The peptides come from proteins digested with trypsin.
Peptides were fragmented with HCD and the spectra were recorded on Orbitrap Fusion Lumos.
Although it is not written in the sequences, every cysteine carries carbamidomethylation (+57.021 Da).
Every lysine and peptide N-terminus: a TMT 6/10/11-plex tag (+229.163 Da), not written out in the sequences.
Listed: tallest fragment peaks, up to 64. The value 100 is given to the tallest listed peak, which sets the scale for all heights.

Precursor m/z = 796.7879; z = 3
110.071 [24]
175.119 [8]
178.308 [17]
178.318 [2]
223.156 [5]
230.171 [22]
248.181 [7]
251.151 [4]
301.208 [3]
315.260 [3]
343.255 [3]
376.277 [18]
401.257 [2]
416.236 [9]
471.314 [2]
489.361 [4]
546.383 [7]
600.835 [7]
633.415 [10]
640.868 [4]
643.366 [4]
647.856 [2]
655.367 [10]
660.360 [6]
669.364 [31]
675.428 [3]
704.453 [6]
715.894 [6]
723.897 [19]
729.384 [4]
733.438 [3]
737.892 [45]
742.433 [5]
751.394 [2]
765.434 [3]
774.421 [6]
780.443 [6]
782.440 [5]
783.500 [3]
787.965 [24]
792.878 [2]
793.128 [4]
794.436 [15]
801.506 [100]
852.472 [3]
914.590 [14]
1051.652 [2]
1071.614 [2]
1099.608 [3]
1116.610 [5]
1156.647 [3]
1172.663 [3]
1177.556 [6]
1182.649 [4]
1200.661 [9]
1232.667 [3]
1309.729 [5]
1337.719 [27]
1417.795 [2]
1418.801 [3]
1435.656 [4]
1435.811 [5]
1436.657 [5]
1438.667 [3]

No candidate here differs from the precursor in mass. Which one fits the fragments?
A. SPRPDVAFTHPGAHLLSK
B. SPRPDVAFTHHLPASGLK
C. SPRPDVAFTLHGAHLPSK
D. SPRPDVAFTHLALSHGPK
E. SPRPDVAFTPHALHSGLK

Answer: B
Matches among the b and y ions: 8 for A, 17 for B, 5 for C, 8 for D and 8 for E.

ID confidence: 99%
Annotation: 376.28 [y1+], 489.36 [y2+], 546.38 [y3+], 633.42 [y4+], 704.45 [y5+], 801.51 [y6+], 401.26 [y6++], 914.59 [y7+], 1051.65 [y8+], 782.44 [b5+], 1099.61 [b8+], 1200.66 [b9+], 600.84 [b9++], 1337.72 [b10+], 669.36 [b10++], 737.89 [b11++], 794.44 [b12++], 783.50 [y6-H2O+], 852.47 [y14-H2O++], 1182.65 [b9-H2O+], 660.36 [b10-H2O++], 729.38 [b11-NH3++], 1071.61 [a8+], 1172.66 [a9+], 1309.73 [a10+], 223.16 [internal HL-CO], 251.15 [internal HL], 110.07 [imm(H)], 230.17 [intact tag]